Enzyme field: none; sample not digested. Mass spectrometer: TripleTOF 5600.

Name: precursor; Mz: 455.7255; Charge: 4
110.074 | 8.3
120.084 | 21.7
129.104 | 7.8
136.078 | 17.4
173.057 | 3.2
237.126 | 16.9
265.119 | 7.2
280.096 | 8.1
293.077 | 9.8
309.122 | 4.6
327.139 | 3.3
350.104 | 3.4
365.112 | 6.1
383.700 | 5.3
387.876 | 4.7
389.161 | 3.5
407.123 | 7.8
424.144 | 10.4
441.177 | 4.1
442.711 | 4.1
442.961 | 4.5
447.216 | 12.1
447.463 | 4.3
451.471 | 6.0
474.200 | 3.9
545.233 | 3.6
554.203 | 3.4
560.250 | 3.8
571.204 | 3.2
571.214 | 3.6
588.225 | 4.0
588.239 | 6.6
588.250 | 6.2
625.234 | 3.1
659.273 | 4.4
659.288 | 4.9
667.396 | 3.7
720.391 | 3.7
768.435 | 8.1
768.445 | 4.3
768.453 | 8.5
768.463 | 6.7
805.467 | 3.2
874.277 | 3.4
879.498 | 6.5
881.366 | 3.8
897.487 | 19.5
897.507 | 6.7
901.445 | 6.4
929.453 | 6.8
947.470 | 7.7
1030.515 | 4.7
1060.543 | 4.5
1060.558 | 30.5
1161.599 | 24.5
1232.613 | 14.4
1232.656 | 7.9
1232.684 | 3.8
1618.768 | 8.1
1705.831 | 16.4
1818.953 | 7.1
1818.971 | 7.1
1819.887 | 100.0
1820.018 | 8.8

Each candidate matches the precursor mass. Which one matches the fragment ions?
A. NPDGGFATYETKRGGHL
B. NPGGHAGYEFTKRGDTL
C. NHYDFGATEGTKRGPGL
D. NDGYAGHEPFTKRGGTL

Option A, NPDGGFATYETKRGGHL.

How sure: 0.99
Annotation: [(110.074, "immonium H"), (136.078, "immonium Y"), (309.122, "b3-H2O"), (327.139, "b3"), (387.876, "y10+++"), (424.144, "b5-NH3"), (441.177, "b5"), (451.471, "precursor-NH3++++"), (474.200, "internal PDGGF"), (545.233, "internal PDGGFA"), (560.250, "a6"), (571.214, "b6-NH3"), (588.239, "b6"), (659.273, "b7"), (667.396, "y6"), (768.445, "y7"), (879.498, "y8-H2O"), (897.487, "y8"), (1060.558, "y9"), (1161.599, "y10"), (1232.656, "y11"), (1705.831, "y16"), (1819.887, "precursor")]